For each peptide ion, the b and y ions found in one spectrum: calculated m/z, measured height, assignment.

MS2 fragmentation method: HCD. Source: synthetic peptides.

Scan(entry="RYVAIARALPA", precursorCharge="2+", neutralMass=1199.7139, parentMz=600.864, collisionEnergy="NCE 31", mz_values=[187.1077,415.7534,451.2720,507.8140,556.3404,603.3613,782.4883,881.5567,1044.6200], intensity_values=[1000,410,160,520,120,190,170,280,580], ion=["y2","b7²⁺","b8²⁺","b9²⁺","b10²⁺","b5","y8","y9","y10"])

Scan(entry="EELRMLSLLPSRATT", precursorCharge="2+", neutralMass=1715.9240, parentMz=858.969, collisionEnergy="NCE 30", mz_values=[221.1132,259.0925,528.2776,632.3362,713.3978,729.9267,745.4203,772.4022,794.4480,799.4402], intensity_values=[53,263,211,421,263,1000,211,53,211,158], ion=["y2","b2","b4","y6","b12²⁺","y13²⁺","y7","b6","y14²⁺","b14²⁺"])

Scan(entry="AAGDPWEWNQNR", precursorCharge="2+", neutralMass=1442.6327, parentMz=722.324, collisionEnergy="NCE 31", mz_values=[143.0815,175.1190,200.1030,289.1619,315.1299,412.1827,417.2205,516.7360,531.2634,565.2623,598.2620,622.7758,717.3427,727.3046,846.3853,913.3839,1032.4646,1129.5173,1244.5443,1301.5658], intensity_values=[430,130,180,90,270,60,120,40,390,770,60,20,930,60,890,10,430,1000,20,80], ion=["b2","y1","b3","y2","b4","b5","y3","y7²⁺","y4","y8²⁺","b6","y9²⁺","y5","b7","y6","b8","y7","y8","y9","y10"])

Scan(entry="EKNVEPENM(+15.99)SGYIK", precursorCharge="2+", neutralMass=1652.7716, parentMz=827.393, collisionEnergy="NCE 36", mz_values=[147.1128,258.1448,260.1969,372.1878,423.2602,471.2562,480.2816,527.7473,567.3137,600.2988,714.3491,826.3941,828.3920,957.4346,1054.4874,1183.5299,1282.5984,1396.6414], intensity_values=[200,292,169,584,62,200,200,77,277,138,46,15,169,62,1000,231,108,77], ion=["y1","b2","y2","b3","y3","b4","y4","y9²⁺","y5","b5","y6","b7","y7","y8","y9","y10","y11","y12"])

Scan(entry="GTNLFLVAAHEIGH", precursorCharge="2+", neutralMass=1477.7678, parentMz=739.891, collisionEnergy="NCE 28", mz_values=[156.0768,159.0764,213.0982,273.1194,326.1823,386.2034,455.2249,533.2719,547.2931,592.2838,603.8351,646.3559,663.3209,734.3580,745.4243,833.4265,946.5105,1093.5789,1266.6841], intensity_values=[553,94,518,1000,212,694,129,353,94,412,47,224,365,824,71,706,577,271,47], ion=["y1","b2","y2","b3","y3","b4","y4","b5","y10²⁺","y5","y11²⁺","b6","y6","y7","b7","y8","y9","y10","b12"])

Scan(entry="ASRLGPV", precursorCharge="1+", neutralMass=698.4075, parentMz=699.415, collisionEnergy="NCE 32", mz_values=[118.0863,159.0764,215.1390,272.1605,315.1775,385.2445,428.2616,485.2831,541.3456,582.3358,628.3777], intensity_values=[30,90,1000,470,950,210,160,200,110,180,40], ion=["y1","b2","y2","y3","b3","y4","b4","b5","y5","b6","y6"])

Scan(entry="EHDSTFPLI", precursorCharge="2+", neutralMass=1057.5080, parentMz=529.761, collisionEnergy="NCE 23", mz_values=[132.1019,245.1860,342.2387,359.1456,407.6719,464.2140,570.2155,717.2839,814.3366,927.4207], intensity_values=[220,120,730,30,630,130,40,1000,60,370], ion=["y1","y2","y3","b6²⁺","b7²⁺","b8²⁺","b5","b6","b7","b8"])

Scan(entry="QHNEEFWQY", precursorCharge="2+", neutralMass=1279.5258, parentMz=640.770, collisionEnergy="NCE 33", mz_values=[182.0812,266.1248,310.1397,319.6301,380.1677,486.2039,509.2103,638.2529,785.3213,971.4006,1099.4592], intensity_values=[370,140,160,20,80,40,70,360,1000,240,30], ion=["y1","b2","y2","b5²⁺","b3","b7²⁺","b4","b5","b6","b7","b8"])